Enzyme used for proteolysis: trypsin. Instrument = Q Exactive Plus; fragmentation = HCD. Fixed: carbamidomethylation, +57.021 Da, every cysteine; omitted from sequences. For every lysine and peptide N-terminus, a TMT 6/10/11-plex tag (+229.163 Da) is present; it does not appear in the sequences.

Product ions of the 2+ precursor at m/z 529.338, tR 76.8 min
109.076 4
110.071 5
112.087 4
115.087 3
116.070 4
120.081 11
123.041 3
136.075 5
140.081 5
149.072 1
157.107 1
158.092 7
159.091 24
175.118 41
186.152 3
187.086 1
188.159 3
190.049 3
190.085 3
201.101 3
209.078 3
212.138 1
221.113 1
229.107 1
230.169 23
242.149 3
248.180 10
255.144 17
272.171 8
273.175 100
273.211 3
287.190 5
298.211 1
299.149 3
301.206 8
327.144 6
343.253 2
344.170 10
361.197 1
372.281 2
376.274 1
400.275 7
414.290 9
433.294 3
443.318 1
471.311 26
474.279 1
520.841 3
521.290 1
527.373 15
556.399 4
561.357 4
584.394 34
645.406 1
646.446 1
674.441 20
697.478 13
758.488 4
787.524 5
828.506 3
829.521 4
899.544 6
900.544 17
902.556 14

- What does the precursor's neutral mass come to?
  1056.661 Da, obtained as 2 × (m/z − 1.00728).

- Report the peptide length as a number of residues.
  Number of residues: 7.

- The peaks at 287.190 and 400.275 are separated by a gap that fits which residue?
  The spacing of 113.085 matches leucine or isoleucine (L/I), whose residue mass is 113.084.

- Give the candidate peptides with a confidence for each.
  GLALIWR
How sure: near certain

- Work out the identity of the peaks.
  175.118 y(1), 584.394 b(4), 471.311 b(3), 159.091 Imm-W, 230.169 intact tag, 697.478 b(5), 344.170 y(2)-NH3, 158.092 y(1)-NH3, 400.275 b(2), 287.190 b(1), 556.399 a(4), 112.087 Imm-R-NH3, 372.281 a(2), 361.197 y(2), 474.279 y(3), 298.211 int LAL, 443.318 a(3), 157.107 y(1)-H2O